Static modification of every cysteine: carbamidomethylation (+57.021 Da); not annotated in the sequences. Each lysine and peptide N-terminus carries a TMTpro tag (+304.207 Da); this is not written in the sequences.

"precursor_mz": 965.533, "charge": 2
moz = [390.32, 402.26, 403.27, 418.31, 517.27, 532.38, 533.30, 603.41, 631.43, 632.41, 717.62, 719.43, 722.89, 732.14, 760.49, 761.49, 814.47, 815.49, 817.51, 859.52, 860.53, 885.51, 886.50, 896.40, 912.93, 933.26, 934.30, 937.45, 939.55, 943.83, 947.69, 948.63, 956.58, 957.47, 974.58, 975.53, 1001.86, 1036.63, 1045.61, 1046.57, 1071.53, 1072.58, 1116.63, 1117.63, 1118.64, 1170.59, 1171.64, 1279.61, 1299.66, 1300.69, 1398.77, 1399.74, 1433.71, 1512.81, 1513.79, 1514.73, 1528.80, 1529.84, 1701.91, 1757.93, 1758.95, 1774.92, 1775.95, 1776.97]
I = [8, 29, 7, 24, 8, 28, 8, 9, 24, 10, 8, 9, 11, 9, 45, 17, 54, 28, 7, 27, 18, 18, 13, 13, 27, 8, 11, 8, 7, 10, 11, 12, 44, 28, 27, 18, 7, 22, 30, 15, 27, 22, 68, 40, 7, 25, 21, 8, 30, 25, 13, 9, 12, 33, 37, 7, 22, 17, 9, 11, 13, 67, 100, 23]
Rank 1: LNVEVDAAPTVDLNR, 99%
Molecular formula: C77[13C]7H141N21[15N]2O28 | Calculated monoisotopic mass: 1929.0492 Da | Explained intensity: 63% | Backbone bonds with an ion: 10 of 14 | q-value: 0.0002 | Stretches of unproven order: P9-V11, L13-R15
Fragment matches: 402.26 y3, 517.27 y4, 814.47 y7, 885.51 y8, 1071.53 y10, 1170.59 y11, 1299.66 y12, 1398.77 y13, 1512.81 y14, 418.31 b1, 532.38 b2, 631.43 b3, 760.49 b4, 859.52 b5, 974.58 b6, 1045.61 b7, 1116.63 b8, 1528.80 b12, 939.55 y9-NH3, 390.32 a1, 603.41 a3, 403.27 y3 iso1, 533.30 b2 iso1, 632.41 b3 iso1, 761.49 b4 iso1, 815.49 y7 iso1, 860.53 b5 iso1, 886.50 y8 iso1, 975.53 b6 iso1, 1046.57 b7 iso1, 1072.58 y10 iso1, 1117.63 b8 iso1, 1171.64 y11 iso1, 1300.69 y12 iso1, 1399.74 y13 iso1, 1513.79 y14 iso1, 1529.84 b12 iso1

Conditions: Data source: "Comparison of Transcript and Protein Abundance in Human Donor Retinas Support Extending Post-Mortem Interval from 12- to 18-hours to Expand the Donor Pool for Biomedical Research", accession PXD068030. The sample material stems from Homo sapiens. The sample: material: retina (macular punch inferior to fovea); mixed in multiplex: post-mortem interval 12 h and 18 h, 7 donors; fraction: high pH fraction 21% acetonitrile. The peptides result from digestion with trypsin. Setup: Orbitrap Eclipse, CID. Fragment tolerance: 0.5 m/z.